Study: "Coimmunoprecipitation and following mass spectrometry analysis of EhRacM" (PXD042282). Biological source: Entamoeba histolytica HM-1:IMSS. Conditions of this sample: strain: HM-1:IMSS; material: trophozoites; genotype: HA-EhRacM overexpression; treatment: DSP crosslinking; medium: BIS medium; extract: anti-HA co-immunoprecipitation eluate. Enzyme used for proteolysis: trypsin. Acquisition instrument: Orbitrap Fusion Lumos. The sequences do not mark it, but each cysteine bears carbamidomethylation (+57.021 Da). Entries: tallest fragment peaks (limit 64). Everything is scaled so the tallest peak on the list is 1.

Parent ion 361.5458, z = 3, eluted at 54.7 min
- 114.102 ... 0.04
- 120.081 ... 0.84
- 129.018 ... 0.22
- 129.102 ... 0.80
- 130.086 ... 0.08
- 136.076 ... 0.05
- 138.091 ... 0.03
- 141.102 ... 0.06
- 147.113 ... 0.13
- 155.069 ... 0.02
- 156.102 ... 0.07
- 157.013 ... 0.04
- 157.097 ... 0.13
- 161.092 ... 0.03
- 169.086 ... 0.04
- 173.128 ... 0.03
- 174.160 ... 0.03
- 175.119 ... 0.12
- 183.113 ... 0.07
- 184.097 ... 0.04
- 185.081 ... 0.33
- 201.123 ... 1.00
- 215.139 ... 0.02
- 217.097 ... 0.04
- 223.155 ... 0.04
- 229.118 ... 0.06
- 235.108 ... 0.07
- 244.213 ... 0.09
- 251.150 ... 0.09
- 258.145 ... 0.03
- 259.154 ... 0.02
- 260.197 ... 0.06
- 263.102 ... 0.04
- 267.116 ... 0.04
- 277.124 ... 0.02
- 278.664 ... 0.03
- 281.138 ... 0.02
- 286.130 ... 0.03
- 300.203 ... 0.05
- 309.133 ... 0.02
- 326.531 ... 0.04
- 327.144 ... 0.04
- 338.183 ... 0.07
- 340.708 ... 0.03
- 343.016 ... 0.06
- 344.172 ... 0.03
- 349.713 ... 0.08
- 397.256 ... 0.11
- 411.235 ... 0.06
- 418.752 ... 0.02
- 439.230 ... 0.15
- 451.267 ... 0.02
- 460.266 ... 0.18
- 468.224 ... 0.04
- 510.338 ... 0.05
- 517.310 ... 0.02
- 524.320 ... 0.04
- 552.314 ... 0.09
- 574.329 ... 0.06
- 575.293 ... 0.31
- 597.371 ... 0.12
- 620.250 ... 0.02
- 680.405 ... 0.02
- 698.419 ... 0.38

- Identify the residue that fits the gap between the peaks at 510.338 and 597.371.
  It works out to 87.033, which fits serine (S) (residue mass 87.032).

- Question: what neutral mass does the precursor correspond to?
  The m/z less the proton mass (1.00728), all multiplied by 3, is 1081.616 Da.

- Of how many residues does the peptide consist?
  10 residues.

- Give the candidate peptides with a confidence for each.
  1) DLGVTSLHIK: almost certain

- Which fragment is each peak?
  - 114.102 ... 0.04 n/a
- 120.081 ... 0.84 n/a
- 129.018 ... 0.22 n/a
- 129.102 ... 0.80 y(1)-H2O
- 130.086 ... 0.08 y(1)-NH3
- 136.076 ... 0.05 n/a
- 138.091 ... 0.03 n/a
- 141.102 ... 0.06 n/a
- 147.113 ... 0.13 y(1)
- 155.069 ... 0.02 n/a
- 156.102 ... 0.07 n/a
- 157.013 ... 0.04 n/a
- 157.097 ... 0.13 n/a
- 161.092 ... 0.03 n/a
- 169.086 ... 0.04 n/a
- 173.128 ... 0.03 n/a
- 174.160 ... 0.03 n/a
- 175.119 ... 0.12 n/a
- 183.113 ... 0.07 n/a
- 184.097 ... 0.04 n/a
- 185.081 ... 0.33 n/a
- 201.123 ... 1.00 a(2)
- 215.139 ... 0.02 n/a
- 217.097 ... 0.04 n/a
- 223.155 ... 0.04 n/a
- 229.118 ... 0.06 b(2)
- 235.108 ... 0.07 n/a
- 244.213 ... 0.09 n/a
- 251.150 ... 0.09 n/a
- 258.145 ... 0.03 a(3)
- 259.154 ... 0.02 n/a
- 260.197 ... 0.06 y(2)
- 263.102 ... 0.04 n/a
- 267.116 ... 0.04 n/a
- 277.124 ... 0.02 n/a
- 278.664 ... 0.03 n/a
- 281.138 ... 0.02 n/a
- 286.130 ... 0.03 n/a
- 300.203 ... 0.05 n/a
- 309.133 ... 0.02 n/a
- 326.531 ... 0.04 n/a
- 327.144 ... 0.04 n/a
- 338.183 ... 0.07 int SLH
- 340.708 ... 0.03 y(6)-H2O 2+
- 343.016 ... 0.06 n/a
- 344.172 ... 0.03 n/a
- 349.713 ... 0.08 y(6) 2+
- 397.256 ... 0.11 y(3)
- 411.235 ... 0.06 n/a
- 418.752 ... 0.02 y(8)-H2O 2+
- 439.230 ... 0.15 int TSLH
- 451.267 ... 0.02 int SLHI
- 460.266 ... 0.18 n/a
- 468.224 ... 0.04 n/a
- 510.338 ... 0.05 y(4)
- 517.310 ... 0.02 n/a
- 524.320 ... 0.04 n/a
- 552.314 ... 0.09 n/a
- 574.329 ... 0.06 n/a
- 575.293 ... 0.31 n/a
- 597.371 ... 0.12 y(5)
- 620.250 ... 0.02 n/a
- 680.405 ... 0.02 y(6)-H2O
- 698.419 ... 0.38 y(6)